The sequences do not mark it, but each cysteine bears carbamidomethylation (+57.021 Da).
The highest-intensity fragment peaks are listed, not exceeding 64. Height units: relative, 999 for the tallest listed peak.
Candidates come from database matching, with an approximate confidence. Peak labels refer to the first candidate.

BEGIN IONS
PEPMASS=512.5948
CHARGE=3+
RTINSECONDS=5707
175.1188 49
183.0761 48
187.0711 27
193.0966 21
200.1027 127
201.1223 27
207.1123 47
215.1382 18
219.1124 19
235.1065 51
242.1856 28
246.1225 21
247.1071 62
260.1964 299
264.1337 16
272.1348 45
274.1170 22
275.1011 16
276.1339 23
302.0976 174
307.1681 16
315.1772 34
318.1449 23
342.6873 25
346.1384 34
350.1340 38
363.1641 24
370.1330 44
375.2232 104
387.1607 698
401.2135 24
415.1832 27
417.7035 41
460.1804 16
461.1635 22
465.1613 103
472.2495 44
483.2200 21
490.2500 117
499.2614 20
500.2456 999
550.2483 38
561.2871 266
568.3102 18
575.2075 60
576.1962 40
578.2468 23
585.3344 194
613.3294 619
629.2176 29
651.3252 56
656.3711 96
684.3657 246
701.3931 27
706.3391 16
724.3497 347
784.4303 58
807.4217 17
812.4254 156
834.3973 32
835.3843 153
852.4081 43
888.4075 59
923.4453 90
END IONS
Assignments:
- 187.0711: internal AD
- 200.1027: internal AQ
- 207.1123: internal YA-CO
- 235.1065: internal YA
- 242.1856: y2-H2O
- 260.1964: y2
- 272.1348: b2
- 302.0976: internal ADD
- 307.1681: b5²⁺
- 342.6873: b6²⁺
- 350.1340: internal YAD
- 363.1641: internal AQY
- 370.1330: b3-NH3
- 375.2232: y3
- 387.1607: b3
- 415.1832: internal ADDL
- 417.7035: y7-H2O²⁺
- 465.1613: internal YADD
- 472.2495: a4
- 483.2200: b4-NH3
- 490.2500: y4
- 500.2456: b4
- 561.2871: y5
- 585.3344: a5
- 613.3294: b5
- 656.3711: a6
- 684.3657: b6
- 706.3391: y6-H2O
- 724.3497: y6
- 784.4303: a7
- 812.4254: b7
- 834.3973: y7-H2O
- 835.3843: y7-NH3
- 852.4081: y7
- 923.4453: y8
What it could be:
  RDDLIAQYADDLK: firm
PTMs: none
Chemical formula: C66H106N18O24
Calculated monoisotopic mass: 1534.7627 Da
Matched intensity: 86%
Backbone bonds with an ion: 10 of 12
From protein: DUF2853 family protein (SPO3859, Q5LLR2)
Location: 4-16
Taxon: Ruegeria pomeroyi
Residues the ladder does not order: R1-D2, L12-K13

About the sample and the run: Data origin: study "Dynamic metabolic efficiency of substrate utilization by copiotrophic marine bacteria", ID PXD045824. The study's record names Alteromonas macleodii and Ruegeria pomeroyi DSS-3. Sample details: strain: DSS-3; material: cells; medium: acetate. Protease: trypsin. The measurements were made on Orbitrap Fusion.